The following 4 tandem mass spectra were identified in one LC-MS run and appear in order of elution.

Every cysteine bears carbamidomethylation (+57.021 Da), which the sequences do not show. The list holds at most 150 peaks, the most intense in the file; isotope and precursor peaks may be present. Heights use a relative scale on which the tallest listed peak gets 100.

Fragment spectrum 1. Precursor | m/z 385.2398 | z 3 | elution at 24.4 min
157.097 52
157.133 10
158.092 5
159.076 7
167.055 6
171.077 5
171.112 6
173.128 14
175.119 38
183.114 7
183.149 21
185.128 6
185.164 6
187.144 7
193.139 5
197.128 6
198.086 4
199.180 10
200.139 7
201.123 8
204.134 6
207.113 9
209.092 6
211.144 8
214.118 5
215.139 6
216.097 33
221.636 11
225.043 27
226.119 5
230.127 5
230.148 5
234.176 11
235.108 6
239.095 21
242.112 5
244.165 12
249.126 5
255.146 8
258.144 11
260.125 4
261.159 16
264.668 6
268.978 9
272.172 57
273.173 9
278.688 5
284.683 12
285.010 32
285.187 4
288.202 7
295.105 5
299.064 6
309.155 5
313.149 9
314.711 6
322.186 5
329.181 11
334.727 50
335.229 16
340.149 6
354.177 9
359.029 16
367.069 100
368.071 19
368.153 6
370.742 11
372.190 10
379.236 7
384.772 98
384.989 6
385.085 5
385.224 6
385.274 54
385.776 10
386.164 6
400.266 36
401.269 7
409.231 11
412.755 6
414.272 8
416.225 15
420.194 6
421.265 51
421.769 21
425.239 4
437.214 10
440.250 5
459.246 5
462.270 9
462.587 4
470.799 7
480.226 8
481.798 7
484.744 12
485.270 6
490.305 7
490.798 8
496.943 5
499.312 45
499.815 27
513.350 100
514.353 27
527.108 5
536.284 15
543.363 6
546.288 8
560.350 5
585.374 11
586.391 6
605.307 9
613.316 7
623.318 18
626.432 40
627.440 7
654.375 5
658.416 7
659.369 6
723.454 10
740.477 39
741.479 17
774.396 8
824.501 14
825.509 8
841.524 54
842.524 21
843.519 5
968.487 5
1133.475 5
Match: GVGVTNILKPR (firm, 99%)
Fragment annotation:
y1 +R	175.119
y2 +P	272.172
y3 +K	400.266
y4 +L	513.350
y5 +I	626.432
y6 +N	740.477
y6(2+)	370.742
y7 +T	841.524
y7(2+)	421.265
y8(2+) +V	470.799
y9(2+) +G	499.312
b2 +GV	157.097
b3 +G	214.118
y1-NH3	158.092
y2-NH3	255.146
y6-NH3	723.454
y7-NH3	824.501
y7-NH3(2+)	412.755
y9-NH3(2+)	490.798
prec-H2O(3+)	379.236
internal VT-CO	173.128
internal VT-H2O	183.114
internal TN-H2O	198.086
internal VT	201.123
internal TN	216.097
internal GVT	258.144
internal TNI	329.181
internal GVTN	372.190
y2 isotope	273.173
y3 isotope	401.269
y7(2+) isotope	421.769
y9(2+) isotope	499.815
y4 isotope	514.353
y5 isotope	627.440
y6 isotope	741.479
y7-NH3 isotope	825.509
y7 isotope	842.524

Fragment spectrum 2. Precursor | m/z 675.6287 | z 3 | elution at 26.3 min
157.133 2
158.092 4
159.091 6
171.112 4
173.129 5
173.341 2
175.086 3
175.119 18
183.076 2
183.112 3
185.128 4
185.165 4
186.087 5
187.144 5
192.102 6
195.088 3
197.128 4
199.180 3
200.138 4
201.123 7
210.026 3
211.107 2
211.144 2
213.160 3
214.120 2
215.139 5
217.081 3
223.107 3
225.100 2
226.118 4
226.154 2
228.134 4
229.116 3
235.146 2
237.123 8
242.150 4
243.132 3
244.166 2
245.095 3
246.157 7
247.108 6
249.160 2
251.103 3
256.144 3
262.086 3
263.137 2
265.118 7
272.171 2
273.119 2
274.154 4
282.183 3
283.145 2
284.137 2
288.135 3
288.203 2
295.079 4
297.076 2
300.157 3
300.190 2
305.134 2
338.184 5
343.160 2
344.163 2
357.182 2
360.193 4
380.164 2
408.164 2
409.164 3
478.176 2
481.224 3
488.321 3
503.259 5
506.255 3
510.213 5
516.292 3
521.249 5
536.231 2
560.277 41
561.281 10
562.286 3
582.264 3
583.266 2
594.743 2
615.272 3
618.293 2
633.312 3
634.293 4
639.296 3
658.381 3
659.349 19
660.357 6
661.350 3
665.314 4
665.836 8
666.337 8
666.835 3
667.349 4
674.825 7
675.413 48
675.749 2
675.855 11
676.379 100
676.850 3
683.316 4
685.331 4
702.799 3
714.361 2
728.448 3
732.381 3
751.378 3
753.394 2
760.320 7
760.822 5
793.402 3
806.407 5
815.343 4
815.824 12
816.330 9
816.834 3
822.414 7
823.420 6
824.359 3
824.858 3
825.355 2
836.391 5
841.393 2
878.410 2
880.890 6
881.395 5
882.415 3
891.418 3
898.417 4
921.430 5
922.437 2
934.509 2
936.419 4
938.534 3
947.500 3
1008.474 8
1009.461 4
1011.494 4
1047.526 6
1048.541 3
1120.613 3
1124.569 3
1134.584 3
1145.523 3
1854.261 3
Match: YTIQDGDSHSDWVSCVR (firm, 99%)
Fragment annotation:
y1 +R	175.119
y4 +SCV	521.249
y6 +WV	806.407
y7 +D	921.430
y8 +S	1008.474
y9 +H	1145.523
y12(2+) +GDS	702.799
y13(2+) +D	760.320
y14(2+) +Q	824.359
y15(2+) +I	880.890
b2 +YT	265.118
b4 +IQ	506.255
y1-NH3	158.092
y14-H2O(2+)	815.343
y14-NH3(2+)	815.824
b2-H2O	247.108
b3-H2O	360.193
a2	237.123
immonium W	159.091
y13(2+) isotope	760.822
y14-NH3(2+) isotope	816.330
y14-NH3(2+) 2nd isotope	816.834
y14(2+) isotope	824.858
y14(2+) 2nd isotope	825.355
y15(2+) isotope	881.395
y7 isotope	922.437

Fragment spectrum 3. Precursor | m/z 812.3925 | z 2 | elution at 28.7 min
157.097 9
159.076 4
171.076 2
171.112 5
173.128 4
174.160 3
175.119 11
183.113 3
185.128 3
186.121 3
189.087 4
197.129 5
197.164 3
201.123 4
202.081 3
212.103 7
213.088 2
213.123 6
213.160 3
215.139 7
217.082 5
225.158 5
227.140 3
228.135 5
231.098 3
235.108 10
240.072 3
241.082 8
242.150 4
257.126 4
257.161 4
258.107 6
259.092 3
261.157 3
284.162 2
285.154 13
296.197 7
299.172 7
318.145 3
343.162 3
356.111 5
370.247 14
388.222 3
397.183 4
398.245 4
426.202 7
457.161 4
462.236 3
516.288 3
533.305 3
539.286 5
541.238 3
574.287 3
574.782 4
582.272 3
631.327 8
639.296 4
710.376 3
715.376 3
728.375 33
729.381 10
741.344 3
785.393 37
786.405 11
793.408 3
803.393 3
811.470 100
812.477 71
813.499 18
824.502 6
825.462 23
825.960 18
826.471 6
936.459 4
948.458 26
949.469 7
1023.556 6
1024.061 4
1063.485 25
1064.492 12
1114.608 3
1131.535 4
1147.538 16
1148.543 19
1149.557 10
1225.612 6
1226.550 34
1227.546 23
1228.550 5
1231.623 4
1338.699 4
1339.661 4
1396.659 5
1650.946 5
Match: GVAGLYDYGPPGCAVK (firm, 99%)
Fragment annotation:
y6	631.327
y7 +P	728.375
y8 +G	785.393
y9 +Y	948.458
y10 +D	1063.485
y11 +Y	1226.550
y13 +GL	1396.659
b2 +GV	157.097
b3 +A	228.135
b4 +G	285.154
b5 +L	398.245
b12	1147.538
a4	257.161
a5	370.247
prec-H2O(2+)	803.393
internal VA	171.112
internal AGL	242.150
internal YGP	318.145
internal PPGCAV	582.272
y7 isotope	729.381
y9 isotope	949.469
y10 isotope	1064.492
b12 isotope	1148.543
y11 isotope	1227.546
y11 2nd isotope	1228.550

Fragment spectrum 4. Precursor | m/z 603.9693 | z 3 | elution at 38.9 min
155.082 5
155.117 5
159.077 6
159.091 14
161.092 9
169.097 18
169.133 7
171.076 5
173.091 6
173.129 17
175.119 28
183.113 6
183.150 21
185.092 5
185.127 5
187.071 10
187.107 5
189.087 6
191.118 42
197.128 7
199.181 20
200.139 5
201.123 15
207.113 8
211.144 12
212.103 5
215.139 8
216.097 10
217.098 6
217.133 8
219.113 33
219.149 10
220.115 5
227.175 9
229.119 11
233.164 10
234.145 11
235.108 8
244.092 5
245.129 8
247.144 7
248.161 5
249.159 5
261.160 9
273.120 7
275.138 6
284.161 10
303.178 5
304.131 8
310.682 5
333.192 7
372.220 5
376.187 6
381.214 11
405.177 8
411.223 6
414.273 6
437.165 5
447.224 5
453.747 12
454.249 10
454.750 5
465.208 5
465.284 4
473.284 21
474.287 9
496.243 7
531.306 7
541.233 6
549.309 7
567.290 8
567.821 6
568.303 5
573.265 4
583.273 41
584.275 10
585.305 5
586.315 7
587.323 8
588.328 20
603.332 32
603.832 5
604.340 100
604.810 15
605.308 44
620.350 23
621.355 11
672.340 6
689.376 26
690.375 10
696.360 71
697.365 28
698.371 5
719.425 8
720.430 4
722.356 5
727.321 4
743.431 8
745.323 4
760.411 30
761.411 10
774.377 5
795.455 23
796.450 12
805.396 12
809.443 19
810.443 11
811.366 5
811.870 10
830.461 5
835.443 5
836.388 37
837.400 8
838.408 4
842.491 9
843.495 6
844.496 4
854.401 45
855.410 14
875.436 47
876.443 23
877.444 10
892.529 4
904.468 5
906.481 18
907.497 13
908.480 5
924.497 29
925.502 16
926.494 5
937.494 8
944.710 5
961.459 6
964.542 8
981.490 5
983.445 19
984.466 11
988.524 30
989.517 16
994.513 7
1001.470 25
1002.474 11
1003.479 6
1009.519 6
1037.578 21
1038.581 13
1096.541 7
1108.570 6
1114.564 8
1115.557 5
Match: EAIRDPGDFLLSDFSK (firm, 99%)
Fragment annotation:
y2 +SK	234.145
y3 +F	381.214
y4 +D	496.243
y5 +S	583.273
y6 +L	696.360
y7 +L	809.443
b5	585.305
b8 +PGD	854.401
b9 +F	1001.470
b10 +L	1114.564
b5-H2O	567.290
b7-NH3	722.356
b8-H2O	836.388
b10-H2O	1096.541
a2	173.091
internal DFL	376.187
internal SDFS	437.165
y5 isotope	584.275
y6 isotope	697.365
y6 2nd isotope	698.371
y7 isotope	810.443
b8 isotope	855.410
b9 isotope	1002.474
b9 2nd isotope	1003.479
Another precursor seems to contribute: APLEVFVQFR (2+), giving b2 169.097, y1 175.119, b4 411.223, y6 795.455, y7 924.497, y8 1037.578

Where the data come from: Organism(s): Nicotiana benthamiana. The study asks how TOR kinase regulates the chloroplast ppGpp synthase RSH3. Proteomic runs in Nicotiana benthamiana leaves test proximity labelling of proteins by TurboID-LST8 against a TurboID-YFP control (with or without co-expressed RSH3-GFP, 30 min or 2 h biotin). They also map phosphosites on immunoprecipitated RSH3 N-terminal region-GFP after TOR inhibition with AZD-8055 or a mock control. Sample details: material: leaf; treatment: biotin labelling; time: 30 min; extract: streptavidin enrichment of biotinylated proteins. Enzymatic digestion was performed using trypsin. Instrument: Q Exactive, HCD.